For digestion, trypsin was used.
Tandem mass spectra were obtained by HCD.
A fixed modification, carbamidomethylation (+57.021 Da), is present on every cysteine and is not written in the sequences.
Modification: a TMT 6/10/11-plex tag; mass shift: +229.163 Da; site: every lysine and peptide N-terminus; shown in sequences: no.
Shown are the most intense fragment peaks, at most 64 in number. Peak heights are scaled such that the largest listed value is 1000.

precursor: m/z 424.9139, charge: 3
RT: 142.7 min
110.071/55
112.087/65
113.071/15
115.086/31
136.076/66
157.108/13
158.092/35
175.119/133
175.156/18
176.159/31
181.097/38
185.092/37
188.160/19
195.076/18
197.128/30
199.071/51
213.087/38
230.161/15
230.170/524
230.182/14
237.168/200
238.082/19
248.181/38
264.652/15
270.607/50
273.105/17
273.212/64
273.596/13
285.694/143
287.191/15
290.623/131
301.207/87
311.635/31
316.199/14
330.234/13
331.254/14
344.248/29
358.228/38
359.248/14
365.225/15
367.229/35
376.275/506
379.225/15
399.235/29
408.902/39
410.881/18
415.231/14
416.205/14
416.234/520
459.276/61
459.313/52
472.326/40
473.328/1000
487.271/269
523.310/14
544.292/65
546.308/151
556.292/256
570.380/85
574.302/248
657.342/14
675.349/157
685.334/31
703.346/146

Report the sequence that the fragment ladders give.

The precursor appears at m/z 424.9139 with charge 3+; its neutral mass is 1271.720 Da.

Starting from water plus a proton (19.018), the y series reads from the C-terminus:
y1 376.275: +357.257 = K(+229.16)
y2 473.328: +97.053 = P
y3 570.380: +97.052 = P
Difference between MH+ and the last y ion: 702.35 = a gap (residues unknown)

With a proton (1.007) as the starting point, the b ladder from the N-terminus reads:
b1 301.207: +300.200 = A with the terminal +229.16
b2 416.234: +115.027 = D
b3 487.271: +71.037 = A
b4 574.302: +87.031 = S
b5 703.346: +129.044 = E
How far from the last b ion to MH+ minus water? 551.37 = a gap (residues unknown)

The sequence assigned to this spectrum is ADASEPPK, and its computed mass is 1271.713 Da.

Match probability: 0.90
What each peak is:
230.170 intact tag
237.168 y2 2+
273.212 a1
285.694 y3 2+
301.207 b1
359.248 y1-NH3
376.275 y1
416.234 b2
459.276 a3
473.328 y2
487.271 b3
546.308 a4
556.292 b4-H2O
570.380 y3
574.302 b4
675.349 a5
685.334 b5-H2O
703.346 b5